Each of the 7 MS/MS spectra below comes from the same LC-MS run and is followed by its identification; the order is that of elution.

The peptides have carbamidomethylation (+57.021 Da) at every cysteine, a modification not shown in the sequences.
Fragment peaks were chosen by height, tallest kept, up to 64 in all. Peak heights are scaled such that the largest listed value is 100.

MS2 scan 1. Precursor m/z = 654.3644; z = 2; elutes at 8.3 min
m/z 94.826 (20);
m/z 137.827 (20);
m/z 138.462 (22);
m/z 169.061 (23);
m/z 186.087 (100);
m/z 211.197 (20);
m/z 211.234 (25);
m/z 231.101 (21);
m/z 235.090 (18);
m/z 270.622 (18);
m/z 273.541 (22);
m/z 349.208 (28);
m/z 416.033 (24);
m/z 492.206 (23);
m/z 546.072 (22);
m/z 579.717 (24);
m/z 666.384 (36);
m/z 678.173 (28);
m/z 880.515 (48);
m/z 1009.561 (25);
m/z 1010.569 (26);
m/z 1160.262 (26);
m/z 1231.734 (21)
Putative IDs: {"ANLETLFGLTTK": "90%"}
Modifications: none
Mass error: +0.7 ppm
What each peak is: b2-NH3 at 169.06; b2 at 186.09; y3 at 349.21; y6 at 666.38; y8 at 880.52; y9 at 1009.56; y9 13C at 1010.57

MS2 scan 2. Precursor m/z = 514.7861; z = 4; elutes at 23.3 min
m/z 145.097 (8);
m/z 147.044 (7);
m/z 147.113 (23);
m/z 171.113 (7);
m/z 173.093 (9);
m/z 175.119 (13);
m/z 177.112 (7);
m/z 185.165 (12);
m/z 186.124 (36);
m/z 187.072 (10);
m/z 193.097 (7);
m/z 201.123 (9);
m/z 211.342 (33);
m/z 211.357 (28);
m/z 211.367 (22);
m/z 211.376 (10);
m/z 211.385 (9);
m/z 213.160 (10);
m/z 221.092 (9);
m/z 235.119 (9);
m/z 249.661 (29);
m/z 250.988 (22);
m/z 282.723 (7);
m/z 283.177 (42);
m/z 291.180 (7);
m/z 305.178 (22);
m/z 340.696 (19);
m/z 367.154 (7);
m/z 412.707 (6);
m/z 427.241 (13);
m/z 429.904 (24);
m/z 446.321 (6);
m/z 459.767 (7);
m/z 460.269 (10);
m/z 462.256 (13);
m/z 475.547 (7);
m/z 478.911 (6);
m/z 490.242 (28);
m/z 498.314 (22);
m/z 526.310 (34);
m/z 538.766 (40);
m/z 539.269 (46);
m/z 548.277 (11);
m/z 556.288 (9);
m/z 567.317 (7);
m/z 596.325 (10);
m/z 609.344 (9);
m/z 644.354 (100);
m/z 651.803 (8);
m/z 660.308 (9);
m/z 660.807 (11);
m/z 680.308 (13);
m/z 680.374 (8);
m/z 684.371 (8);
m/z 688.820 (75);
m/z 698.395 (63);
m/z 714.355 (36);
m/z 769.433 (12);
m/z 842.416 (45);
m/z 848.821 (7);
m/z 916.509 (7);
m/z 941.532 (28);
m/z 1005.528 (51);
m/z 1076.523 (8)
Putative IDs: {"VRGNVTAAPGKPSM[+15.9949]LVVSEK": "90%"}
Modifications: oxidation on M14
Mass error: +0.3 ppm
What each peak is: y1 at 147.11; y3-H2O++ at 173.09; internal PGK at 283.18; b6-H2O++ at 305.18; b7-H2O++ at 340.70; b4 at 427.24; y12+++ at 429.90; y4 at 462.26; a5 at 498.31; b5 at 526.31; y10++ at 567.32; b6-H2O at 609.34; y12++ at 644.35; b7 at 698.40; b8 at 769.43; y9-CH4SO at 941.53; y9 at 1005.53

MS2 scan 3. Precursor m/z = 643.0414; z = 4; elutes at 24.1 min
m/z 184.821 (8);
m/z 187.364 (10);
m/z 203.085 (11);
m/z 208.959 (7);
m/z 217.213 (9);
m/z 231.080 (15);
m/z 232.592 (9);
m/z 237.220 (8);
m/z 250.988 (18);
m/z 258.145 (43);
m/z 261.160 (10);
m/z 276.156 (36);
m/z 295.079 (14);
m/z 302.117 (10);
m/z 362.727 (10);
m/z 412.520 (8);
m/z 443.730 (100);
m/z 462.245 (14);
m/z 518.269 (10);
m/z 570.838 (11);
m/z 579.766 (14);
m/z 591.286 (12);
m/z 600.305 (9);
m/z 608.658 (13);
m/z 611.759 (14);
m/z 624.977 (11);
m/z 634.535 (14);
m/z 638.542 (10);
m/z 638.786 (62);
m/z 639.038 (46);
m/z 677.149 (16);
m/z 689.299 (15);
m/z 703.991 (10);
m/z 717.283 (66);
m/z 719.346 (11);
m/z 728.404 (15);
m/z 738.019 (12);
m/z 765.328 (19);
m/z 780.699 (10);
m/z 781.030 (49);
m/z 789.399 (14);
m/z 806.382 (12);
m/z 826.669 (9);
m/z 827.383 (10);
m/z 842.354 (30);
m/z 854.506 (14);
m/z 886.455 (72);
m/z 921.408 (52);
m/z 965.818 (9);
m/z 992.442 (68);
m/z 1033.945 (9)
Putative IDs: {"DNETYRHTDDGEIHPGEVVEEK": "90%"}
Modifications: none
Mass error: +0.0 ppm
What each peak is: y2-H2O at 258.15; y2 at 276.16; y8++ at 443.73; precursor-H2O++++ at 638.54; precursor-NH3++++ at 638.79; precursor-NH3++++ 13C at 639.04; b18+++ at 689.30; b12++ at 717.28; y13++ at 719.35; y20+++ at 780.70; y7 at 789.40; y15++ at 827.38; b14++ at 842.35; y8 at 886.46

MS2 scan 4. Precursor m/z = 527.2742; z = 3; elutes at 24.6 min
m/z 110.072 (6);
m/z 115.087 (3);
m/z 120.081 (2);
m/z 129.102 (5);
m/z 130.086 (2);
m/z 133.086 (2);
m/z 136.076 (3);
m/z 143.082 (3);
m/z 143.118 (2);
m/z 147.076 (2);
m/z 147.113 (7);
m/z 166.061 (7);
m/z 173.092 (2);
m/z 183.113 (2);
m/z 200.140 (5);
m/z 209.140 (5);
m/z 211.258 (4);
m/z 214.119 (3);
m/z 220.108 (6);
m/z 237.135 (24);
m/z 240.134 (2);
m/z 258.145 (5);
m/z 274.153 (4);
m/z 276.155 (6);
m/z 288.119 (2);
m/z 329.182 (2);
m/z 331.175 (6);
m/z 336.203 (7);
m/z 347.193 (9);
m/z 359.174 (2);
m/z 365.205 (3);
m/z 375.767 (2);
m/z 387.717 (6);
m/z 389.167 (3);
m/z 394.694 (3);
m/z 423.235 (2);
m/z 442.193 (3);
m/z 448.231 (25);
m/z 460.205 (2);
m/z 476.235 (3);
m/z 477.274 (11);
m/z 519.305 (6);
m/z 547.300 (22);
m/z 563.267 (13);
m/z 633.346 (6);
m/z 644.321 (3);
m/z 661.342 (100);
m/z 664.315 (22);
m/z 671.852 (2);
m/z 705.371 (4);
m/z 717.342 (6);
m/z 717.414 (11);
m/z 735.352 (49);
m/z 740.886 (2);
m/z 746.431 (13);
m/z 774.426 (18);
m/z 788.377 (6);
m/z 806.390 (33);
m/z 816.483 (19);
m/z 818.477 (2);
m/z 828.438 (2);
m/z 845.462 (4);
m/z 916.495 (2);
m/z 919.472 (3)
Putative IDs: {"RYGAVNIAATSEAEK": "99%"}
Modifications: none
Mass error: +0.4 ppm
What each peak is: internal AA-CO at 115.09; y1-H2O at 129.10; y1-NH3 at 130.09; imm. Y at 136.08; internal AA at 143.08; y1 at 147.11; internal AT at 173.09; internal VN at 214.12; y2-H2O at 258.15; b5++ at 274.15; y2 at 276.16; internal SEA at 288.12; y3-H2O at 329.18; b6++ at 331.18; y3 at 347.19; y7-H2O++ at 359.17; b7++ at 387.72; internal ATSE at 389.17; y8-H2O++ at 394.69; b8++ at 423.24; b4 at 448.23; y4 at 476.24; a5 at 519.31; b5 at 547.30; y5 at 563.27; a6 at 633.35; b6-NH3 at 644.32; b6 at 661.34; y6 at 664.32; y7 at 735.35; a7 at 746.43; b7 at 774.43; y8-H2O at 788.38; y8 at 806.39; b8-NH3 at 828.44; b8 at 845.46; b9 at 916.50; y9 at 919.47

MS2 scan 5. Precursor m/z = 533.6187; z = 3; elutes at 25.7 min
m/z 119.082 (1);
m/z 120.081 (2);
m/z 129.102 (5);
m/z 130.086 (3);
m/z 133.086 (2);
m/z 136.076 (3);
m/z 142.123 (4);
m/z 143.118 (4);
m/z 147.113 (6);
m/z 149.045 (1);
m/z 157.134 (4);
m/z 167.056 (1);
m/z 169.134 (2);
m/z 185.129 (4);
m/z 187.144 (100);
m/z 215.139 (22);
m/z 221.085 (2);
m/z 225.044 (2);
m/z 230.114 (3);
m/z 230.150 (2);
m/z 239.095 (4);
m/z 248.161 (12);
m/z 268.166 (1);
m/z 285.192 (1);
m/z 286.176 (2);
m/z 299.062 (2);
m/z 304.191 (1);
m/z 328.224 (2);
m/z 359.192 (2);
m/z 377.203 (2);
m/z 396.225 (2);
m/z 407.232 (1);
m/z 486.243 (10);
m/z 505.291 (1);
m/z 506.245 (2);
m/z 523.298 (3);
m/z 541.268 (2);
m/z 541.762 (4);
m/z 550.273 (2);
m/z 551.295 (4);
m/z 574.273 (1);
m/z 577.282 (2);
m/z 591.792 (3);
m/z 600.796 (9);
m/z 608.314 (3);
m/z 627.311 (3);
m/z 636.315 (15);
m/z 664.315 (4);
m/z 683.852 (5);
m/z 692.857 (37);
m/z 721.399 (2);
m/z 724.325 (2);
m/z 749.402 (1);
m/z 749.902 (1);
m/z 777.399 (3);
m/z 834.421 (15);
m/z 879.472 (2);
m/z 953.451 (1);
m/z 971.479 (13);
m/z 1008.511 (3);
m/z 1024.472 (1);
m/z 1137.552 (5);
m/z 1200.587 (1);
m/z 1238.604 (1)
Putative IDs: {"TILATQHGLSAEETK": "99%"}
Modifications: none
Mass error: +1.9 ppm
What each peak is: y1-H2O at 129.10; y1-NH3 at 130.09; y1 at 147.11; internal LA-CO at 157.13; internal LA at 185.13; a2 at 187.14; b2 at 215.14; internal TQ at 230.11; y2-H2O at 230.15; y2 at 248.16; internal LAT-H2O at 268.17; internal LAT at 286.18; b3 at 328.22; y3-H2O at 359.19; y3 at 377.20; y9++ at 486.24; y4 at 506.25; y10-H2O++ at 541.27; y10-NH3++ at 541.76; y10++ at 550.27; y5 at 577.28; y11-H2O++ at 591.79; y11++ at 600.80; y12-H2O++ at 627.31; y12++ at 636.32; y6 at 664.32; y13-H2O++ at 683.85; y13++ at 692.86; y14++ at 749.40; y14++ 13C at 749.90; y7 at 777.40; y8 at 834.42; y9 at 971.48; y11 at 1200.59

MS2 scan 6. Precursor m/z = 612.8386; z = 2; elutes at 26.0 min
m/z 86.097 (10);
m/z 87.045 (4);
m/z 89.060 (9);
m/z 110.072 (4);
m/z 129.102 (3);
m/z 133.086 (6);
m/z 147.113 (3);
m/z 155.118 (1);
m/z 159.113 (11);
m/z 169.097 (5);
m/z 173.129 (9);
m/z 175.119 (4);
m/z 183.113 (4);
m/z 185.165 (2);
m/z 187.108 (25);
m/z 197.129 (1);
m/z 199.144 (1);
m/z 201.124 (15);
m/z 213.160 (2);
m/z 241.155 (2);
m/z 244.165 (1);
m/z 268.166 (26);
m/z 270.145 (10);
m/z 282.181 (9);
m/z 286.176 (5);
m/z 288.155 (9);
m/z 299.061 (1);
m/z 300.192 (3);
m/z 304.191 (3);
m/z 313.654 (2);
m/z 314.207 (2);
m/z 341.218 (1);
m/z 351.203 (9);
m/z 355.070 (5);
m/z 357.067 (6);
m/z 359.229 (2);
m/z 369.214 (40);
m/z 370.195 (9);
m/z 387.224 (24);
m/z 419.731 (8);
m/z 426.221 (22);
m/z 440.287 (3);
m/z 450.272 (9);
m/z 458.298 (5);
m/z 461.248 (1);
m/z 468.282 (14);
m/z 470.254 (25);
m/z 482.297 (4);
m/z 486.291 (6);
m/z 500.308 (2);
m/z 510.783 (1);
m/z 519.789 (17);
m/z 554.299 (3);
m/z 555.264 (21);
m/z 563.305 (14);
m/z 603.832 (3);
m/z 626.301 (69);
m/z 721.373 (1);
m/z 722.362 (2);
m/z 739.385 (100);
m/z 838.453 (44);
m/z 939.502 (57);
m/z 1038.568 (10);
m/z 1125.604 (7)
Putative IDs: {"VSVTVIAEHGGR": "99%"}
Modifications: none
Mass error: +0.3 ppm
What each peak is: imm. L/I at 86.10; imm. H at 110.07; a2 at 159.11; b2-H2O at 169.10; internal VT-CO at 173.13; y1 at 175.12; internal VT-H2O at 183.11; internal VI-CO at 185.17; b2 at 187.11; internal VT at 201.12; internal VI at 213.16; b3-H2O at 268.17; internal SVT-H2O at 270.15; internal VTV-H2O at 282.18; b3 at 286.18; internal SVT at 288.16; internal VTV at 300.19; y6++ at 313.65; internal TVI at 314.21; a4 at 359.23; b4-H2O at 369.21; y7++ at 370.20; b4 at 387.22; y8++ at 419.73; y4 at 426.22; a5 at 458.30; y9-H2O++ at 461.25; b5-H2O at 468.28; y9++ at 470.25; b5 at 486.29; y10-H2O++ at 510.78; y10++ at 519.79; y11-H2O++ at 554.30; y5 at 555.26; y11++ at 563.31; precursor-H2O++ at 603.83; y6 at 626.30; y7-H2O at 721.37; y7-NH3 at 722.36; y7 at 739.39; y8 at 838.45; y9 at 939.50; y10 at 1038.57; y11 at 1125.60

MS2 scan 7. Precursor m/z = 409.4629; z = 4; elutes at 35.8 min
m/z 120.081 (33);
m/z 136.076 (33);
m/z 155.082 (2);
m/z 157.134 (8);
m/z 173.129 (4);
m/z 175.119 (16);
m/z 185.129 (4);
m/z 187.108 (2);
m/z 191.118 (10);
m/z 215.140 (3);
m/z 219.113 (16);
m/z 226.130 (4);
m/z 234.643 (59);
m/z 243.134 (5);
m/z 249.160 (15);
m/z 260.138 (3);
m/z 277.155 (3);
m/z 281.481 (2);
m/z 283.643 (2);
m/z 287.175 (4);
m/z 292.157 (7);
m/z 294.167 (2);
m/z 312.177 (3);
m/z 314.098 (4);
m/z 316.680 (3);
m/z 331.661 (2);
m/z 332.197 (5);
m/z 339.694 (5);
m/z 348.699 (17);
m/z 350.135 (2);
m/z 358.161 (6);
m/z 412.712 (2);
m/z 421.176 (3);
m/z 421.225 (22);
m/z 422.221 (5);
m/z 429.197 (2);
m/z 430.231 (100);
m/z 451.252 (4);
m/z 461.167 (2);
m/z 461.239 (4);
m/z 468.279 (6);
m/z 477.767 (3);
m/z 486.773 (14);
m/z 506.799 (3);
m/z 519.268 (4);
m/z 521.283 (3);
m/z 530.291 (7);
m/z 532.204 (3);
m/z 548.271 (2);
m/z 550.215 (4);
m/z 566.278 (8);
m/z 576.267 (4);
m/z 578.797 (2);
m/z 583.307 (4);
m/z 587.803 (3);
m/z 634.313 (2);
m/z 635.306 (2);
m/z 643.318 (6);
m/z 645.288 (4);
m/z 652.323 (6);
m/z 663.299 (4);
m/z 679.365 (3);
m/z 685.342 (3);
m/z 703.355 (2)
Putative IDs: {"FAIEDSIYIDHRR": "99%"}
Modifications: none
Mass error: +0.8 ppm
What each peak is: imm. F at 120.08; imm. Y at 136.08; internal AI-CO at 157.13; y1 at 175.12; internal AI at 185.13; a2 at 191.12; internal IE-CO at 215.14; b2 at 219.11; y3-NH3++ at 226.13; y3++ at 234.64; internal IE at 243.13; internal IY-CO at 249.16; internal IY at 277.16; y4-NH3++ at 283.64; y4++ at 292.16; internal HR at 294.17; b3 at 332.20; y5-H2O++ at 339.69; y5++ at 348.70; internal IED at 358.16; y6-H2O++ at 421.23; internal AIED at 429.20; y6++ at 430.23; y3-NH3 at 451.25; b4 at 461.24; y3 at 468.28; y7-H2O++ at 477.77; y7++ at 486.77; y8-H2O++ at 521.28; y8++ at 530.29; a5 at 548.27; y4-NH3 at 566.28; b5 at 576.27; y9-H2O++ at 578.80; y4 at 583.31; y9++ at 587.80; a6 at 635.31; y10-H2O++ at 643.32; b6-H2O at 645.29; y10++ at 652.32; b6 at 663.30; y5-NH3 at 679.37

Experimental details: This one is from Cupriavidus necator H16. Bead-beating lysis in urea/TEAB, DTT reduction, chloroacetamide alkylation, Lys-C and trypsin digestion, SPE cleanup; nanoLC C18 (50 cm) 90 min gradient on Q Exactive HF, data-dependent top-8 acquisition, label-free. Conditions of this sample: strain: H16 (DSM 428); genome: GCA_000009285.2; material: whole cells; setting: chemostat steady state; medium: minimal medium, ammonium limitation (fructose carbon source); dilution rate: 0.25 per hour. Proteins were cut into peptides with trypsin. The instrument was Q Exactive HF, and the fragmentation method was HCD.